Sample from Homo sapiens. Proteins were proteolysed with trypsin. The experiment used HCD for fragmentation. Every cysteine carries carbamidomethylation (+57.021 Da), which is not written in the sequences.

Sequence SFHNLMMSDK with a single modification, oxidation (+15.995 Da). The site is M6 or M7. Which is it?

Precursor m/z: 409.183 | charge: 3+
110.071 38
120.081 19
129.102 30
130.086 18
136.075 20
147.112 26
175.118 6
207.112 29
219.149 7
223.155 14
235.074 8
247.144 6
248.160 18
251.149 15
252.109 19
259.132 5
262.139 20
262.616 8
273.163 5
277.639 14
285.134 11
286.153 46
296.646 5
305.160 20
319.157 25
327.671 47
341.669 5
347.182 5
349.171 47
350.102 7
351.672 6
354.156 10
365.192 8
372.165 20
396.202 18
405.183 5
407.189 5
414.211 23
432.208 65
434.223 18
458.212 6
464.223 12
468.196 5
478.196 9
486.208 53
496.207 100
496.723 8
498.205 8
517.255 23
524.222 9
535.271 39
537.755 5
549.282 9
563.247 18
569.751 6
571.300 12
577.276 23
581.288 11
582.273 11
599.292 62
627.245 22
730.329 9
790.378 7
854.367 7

SFHNLMM[Oxidation]SDK, modified at M7. M7 fits y4 at 496.207 and b6 at 730.329; the alternative, M6, fails to.

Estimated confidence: 99%
Fragment annotation:
- y1, 147.112
- y2, 262.139
- y3, 349.171
- y4, 496.207
- y5, 627.245
- y7, 854.367
- y9^2, 569.751
- b3, 372.165
- b4, 486.208
- b5, 599.292
- b6, 730.329
- y1-H2O, 129.102
- y1-NH3, 130.086
- y4-CH4SO, 432.208
- y4-H2O, 478.196
- y5-CH4SO, 563.247
- y7-CH4SO, 790.378
- y9-CH4SO^2, 537.755
- b3-H2O, 354.156
- b4-H2O, 468.196
- a2, 207.112
- a4, 458.212
- a5, 571.300
- int M[Oxidation]S, 235.074
- int HN, 252.109
- int FH, 285.134
- int M[Oxidation]SD, 350.102
- int HNL, 365.192
- imm. H, 110.071
- imm. F, 120.081